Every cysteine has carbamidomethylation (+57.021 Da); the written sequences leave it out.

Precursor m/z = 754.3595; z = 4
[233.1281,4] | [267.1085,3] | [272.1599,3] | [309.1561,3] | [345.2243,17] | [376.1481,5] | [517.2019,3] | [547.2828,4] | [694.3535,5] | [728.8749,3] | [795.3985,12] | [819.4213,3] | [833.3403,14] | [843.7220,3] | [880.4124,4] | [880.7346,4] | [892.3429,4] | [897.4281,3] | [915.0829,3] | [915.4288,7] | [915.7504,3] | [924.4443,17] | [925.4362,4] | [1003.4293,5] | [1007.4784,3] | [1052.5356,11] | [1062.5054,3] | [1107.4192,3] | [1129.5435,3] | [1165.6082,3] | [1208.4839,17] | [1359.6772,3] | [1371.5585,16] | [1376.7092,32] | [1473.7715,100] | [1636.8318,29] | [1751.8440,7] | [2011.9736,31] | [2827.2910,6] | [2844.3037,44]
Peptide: AVTSQYSHEPYDYPPNIKETFSDLGR
Reliability: 99%
Theoretical neutral mass: 3013.4094 Da; Backbone bonds with an ion: 14 of 25; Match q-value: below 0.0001; Organism: Sordaria macrospora; Order taken from the database: A1-V2, S4-E9, P10-Y11, P15-N16, S22-D23, L24-R26
Peak assignments:
| m/z | ion |
|---|---|
| 267.1085 | int(HE) |
| 272.1599 | b3 |
| 309.1561 | int(PPN) |
| 345.2243 | y3 |
| 376.1481 | int(PYD) |
| 517.2019 | int(YSHE) |
| 547.2828 | y5 |
| 694.3535 | y6 |
| 728.8749 | y13-NH3++ |
| 795.3985 | y7 |
| 915.0829 | y23+++ |
| 924.4443 | y8 |
| 1052.5356 | y9 |
| 1062.5054 | y18-NH3++ |
| 1165.6082 | y10 |
| 1359.6772 | y12-NH3 |
| 1376.7092 | y12 |
| 1473.7715 | y13 |
| 1636.8318 | y14 |
| 1751.8440 | y15 |
| 2011.9736 | y17 |
| 2827.2910 | y24-NH3 |
| 2844.3037 | y24 |

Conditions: The sample is from Sordaria macrospora. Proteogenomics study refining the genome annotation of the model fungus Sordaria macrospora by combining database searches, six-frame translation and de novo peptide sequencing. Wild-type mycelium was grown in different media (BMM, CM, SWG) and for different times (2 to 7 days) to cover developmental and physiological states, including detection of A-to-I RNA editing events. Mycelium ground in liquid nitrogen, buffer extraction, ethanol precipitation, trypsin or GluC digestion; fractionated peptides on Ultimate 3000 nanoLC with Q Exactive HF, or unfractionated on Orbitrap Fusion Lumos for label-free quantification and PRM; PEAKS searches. Sample conditions: strain: R19027 (wild type); genotype: wild type; genome: PRJNA391581; material: mycelium; time: 7 days; medium: BMM liquid medium; method: trypsin digestion, pH 8. Cleavage enzyme: trypsin.